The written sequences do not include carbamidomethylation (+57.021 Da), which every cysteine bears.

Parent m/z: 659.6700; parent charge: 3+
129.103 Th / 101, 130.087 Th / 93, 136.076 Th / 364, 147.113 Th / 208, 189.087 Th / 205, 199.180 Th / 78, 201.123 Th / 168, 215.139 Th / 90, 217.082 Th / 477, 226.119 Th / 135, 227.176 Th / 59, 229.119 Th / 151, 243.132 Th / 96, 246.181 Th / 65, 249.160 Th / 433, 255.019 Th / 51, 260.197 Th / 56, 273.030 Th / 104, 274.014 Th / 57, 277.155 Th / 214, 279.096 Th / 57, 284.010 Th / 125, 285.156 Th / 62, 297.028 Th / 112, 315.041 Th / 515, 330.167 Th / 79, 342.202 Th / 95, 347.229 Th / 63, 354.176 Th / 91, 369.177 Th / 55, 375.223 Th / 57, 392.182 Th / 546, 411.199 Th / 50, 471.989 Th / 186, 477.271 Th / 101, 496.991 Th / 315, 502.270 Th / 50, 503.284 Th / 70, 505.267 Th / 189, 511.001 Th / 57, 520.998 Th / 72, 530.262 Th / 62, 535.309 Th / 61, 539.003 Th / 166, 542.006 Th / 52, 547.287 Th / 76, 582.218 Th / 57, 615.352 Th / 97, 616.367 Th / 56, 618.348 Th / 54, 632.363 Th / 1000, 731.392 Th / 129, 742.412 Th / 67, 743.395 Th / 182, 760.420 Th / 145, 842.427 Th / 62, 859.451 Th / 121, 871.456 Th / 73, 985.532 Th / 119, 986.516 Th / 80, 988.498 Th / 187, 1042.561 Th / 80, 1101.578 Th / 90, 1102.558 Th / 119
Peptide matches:
* IYDILSDNGPQQPSTTVK via the M+1 peak [possible, 50%]
* IYDILSDN(deam)GPQQPSTTVK [unlikely, 35%]
A deamidated peptide is hard to tell from a heavier isotope of the unmodified one.
Protein: Erbin (ERBIN, Q96RT1)
Location: 883-900
Neutral mass: 1975.988 Da (M+1 peak)
Marked peaks, assuming the first: y1 = 147.113, y2 = 246.181, y3 = 347.229, y5 = 535.309, y6 = 632.363, y7 = 760.420, y9 = 985.532, y10 = 1042.561, b2 = 277.155, b3 = 392.182, b4 = 505.267, b5 = 618.348, y1-H2O = 129.103, y1-NH3 = 130.087, y7-H2O = 742.412, y7-NH3 = 743.395, y8-NH3 = 871.456, a2 = 249.160, a4 = 477.271, parent++ = 988.498, int ST = 189.087, int IL-CO = 199.180, int LS = 201.123, int PQ = 226.119, int IL = 227.176, int DI = 229.119, int YD = 279.096, int DIL = 342.202, int PQQ = 354.176, int GPQQ = 411.199, imm Y = 136.076

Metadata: Source organism: Homo sapiens. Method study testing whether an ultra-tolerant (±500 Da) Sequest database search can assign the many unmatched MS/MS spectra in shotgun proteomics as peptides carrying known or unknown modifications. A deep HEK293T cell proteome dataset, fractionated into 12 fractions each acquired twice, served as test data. Experimental condition: strain: HEK293T; material: cells; method: Q Exactive, data-dependent MS/MS. The peptides come from proteins digested with trypsin. Fragmented by HCD.